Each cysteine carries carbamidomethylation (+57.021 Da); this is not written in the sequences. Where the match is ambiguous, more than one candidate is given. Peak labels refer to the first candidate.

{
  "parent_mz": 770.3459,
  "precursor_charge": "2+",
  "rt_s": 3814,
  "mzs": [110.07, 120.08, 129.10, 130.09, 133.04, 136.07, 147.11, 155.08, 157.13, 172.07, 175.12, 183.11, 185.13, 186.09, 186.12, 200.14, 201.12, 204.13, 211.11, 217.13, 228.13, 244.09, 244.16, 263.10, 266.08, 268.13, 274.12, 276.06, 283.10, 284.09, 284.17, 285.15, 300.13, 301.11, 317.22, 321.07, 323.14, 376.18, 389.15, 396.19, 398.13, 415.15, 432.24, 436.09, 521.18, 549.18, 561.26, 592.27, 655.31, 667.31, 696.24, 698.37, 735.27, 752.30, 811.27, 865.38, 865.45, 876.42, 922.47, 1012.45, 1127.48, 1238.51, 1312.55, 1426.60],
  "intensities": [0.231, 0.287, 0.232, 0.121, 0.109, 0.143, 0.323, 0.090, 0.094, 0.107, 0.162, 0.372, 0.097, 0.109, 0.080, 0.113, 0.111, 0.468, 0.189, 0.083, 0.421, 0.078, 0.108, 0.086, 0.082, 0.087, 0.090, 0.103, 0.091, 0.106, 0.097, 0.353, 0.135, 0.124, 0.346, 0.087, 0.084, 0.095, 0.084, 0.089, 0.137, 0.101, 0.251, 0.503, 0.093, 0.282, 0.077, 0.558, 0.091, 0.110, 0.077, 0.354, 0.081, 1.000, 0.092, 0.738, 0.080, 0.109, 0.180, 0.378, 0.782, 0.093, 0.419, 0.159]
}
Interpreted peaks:
147.11 → y1
204.13 → y2
317.22 → y3
432.24 → y4
592.27 → y5
752.30 → y6
865.38 → y7
1012.45 → y8
1127.48 → y9
1312.55 → y11
1426.60 → y12
228.13 → b2
285.15 → b3
129.10 → y1-H2O
130.09 → y1-NH3
186.12 → y2-H2O
735.27 → y6-NH3
1238.51 → y10-NH3
211.11 → b2-NH3
268.13 → b3-NH3
396.19 → b4-NH3
200.14 → a2
172.07 → internal NG
186.09 → internal GQ
244.09 → internal QD
263.10 → internal DF
274.12 → internal LC
276.06 → internal CD
300.13 → internal NGQ
301.11 → internal GQD
321.07 → internal CC
376.18 → internal DFL
389.15 → internal CDL
415.15 → internal NGQD
436.09 → internal CCD
549.18 → internal LCCD
120.08 → F immonium
133.04 → C(cam) immonium
First choice: INGQDFLCCDLGK - 99%
Modified residues: only the fixed ones
Formula: C64H102N18O22S2
Theoretical neutral mass: 1538.6857 Da
Precursor error: -5.5 ppm
Bond coverage: 12 of 12
Protein match: Tetratricopeptide repeat protein 21A (TTC21A, Q8NDW8)
Location: 791-803
Precursor neutral mass: 1538.677 Da

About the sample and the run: Material from Homo sapiens was analysed. Sample conditions: clinical group: histologically normal; time: adult; material: ovary; extract: SDS-PAGE gel protein fractionation; method: gel fractionation, LTQ Orbitrap Elite; fraction: 07. Proteolysis: trypsin. Which fragmentation method? HCD.